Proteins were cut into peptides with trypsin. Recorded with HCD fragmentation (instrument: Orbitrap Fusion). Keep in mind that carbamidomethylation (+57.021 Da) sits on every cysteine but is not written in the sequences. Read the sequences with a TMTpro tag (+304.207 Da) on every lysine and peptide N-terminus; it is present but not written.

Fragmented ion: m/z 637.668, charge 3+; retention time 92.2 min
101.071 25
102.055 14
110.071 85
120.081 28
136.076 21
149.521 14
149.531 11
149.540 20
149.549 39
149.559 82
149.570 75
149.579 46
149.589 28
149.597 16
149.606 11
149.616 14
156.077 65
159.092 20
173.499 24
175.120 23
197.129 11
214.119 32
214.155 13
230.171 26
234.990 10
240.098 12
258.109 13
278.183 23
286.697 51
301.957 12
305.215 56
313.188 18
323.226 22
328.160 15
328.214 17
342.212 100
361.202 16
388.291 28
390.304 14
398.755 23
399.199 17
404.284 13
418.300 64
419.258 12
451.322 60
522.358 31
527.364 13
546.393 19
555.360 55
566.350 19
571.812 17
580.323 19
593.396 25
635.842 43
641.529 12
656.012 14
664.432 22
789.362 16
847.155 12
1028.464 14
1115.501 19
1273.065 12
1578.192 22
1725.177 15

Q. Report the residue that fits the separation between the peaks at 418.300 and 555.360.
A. Measured gap 137.060 versus residue mass 137.059: a match to histidine (H).

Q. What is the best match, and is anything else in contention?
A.
- LHQLSGSDQLEATAH	high, 99%

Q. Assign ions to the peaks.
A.
156.077 y1
328.160 y3
399.199 y4
1028.464 y10
1115.501 y11
418.300 b1
555.360 b2
278.183 b2++
342.212 b3++
398.755 b4++
571.812 b8++
635.842 b9++
390.304 a1
527.364 a2
101.071 immonium Q
102.055 immonium E
110.071 immonium H
305.215 intact tag

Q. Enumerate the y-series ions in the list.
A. y1, y3, y4, y10 and y11.

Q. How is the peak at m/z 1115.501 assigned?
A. Identity of m/z 1115.501: y11 - the last 11 residues (SGSDQLEATAH), charge 1+.